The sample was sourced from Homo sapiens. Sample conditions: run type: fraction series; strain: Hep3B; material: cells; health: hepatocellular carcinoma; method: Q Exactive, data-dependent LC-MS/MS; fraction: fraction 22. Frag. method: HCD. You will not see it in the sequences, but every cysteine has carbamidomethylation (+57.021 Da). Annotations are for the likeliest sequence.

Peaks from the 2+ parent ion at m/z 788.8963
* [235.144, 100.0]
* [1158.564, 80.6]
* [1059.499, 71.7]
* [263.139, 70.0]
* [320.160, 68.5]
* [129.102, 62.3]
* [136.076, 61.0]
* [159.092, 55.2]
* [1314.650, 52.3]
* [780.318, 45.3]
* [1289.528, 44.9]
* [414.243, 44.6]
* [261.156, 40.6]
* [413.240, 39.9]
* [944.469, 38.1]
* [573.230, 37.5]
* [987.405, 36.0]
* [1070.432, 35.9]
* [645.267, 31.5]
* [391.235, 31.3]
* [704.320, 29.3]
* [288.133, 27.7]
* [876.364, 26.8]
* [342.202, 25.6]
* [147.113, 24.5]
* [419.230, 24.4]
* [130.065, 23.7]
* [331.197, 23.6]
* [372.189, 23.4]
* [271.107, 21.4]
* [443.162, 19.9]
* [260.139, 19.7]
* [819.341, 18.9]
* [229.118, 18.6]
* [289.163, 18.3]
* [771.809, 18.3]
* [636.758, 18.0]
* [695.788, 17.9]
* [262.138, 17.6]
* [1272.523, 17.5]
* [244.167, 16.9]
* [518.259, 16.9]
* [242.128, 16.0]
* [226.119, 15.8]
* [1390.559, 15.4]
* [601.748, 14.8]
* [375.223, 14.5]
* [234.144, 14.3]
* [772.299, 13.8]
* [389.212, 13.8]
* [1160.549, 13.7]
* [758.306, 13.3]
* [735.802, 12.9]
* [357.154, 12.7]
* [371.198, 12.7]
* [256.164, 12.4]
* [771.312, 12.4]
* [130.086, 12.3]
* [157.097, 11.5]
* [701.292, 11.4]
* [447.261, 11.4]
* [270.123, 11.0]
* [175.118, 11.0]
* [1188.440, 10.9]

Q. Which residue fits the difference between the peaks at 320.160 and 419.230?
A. Spacing 99.070 -> valine (V), residue mass 99.068.

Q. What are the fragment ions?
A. {"129.102": "y1-H2O", "130.086": "y1-NH3", "136.076": "immonium Y", "147.113": "y1", "235.144": "a2", "244.167": "y2", "256.164": "int(VGV)", "263.139": "b2", "320.160": "b3", "331.197": "y3", "391.235": "a4", "419.230": "b4", "944.469": "y9", "1059.499": "y10", "1158.564": "y11", "1314.650": "y13"}

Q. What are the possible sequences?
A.
1. YVGVVDGENELASPK, probability 99%

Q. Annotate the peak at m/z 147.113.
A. m/z 147.113 is due to y1, that is, the last residue (K), charge 1+.

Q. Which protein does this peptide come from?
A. Villin-1 (VIL1, P09327), residues 207 to 221.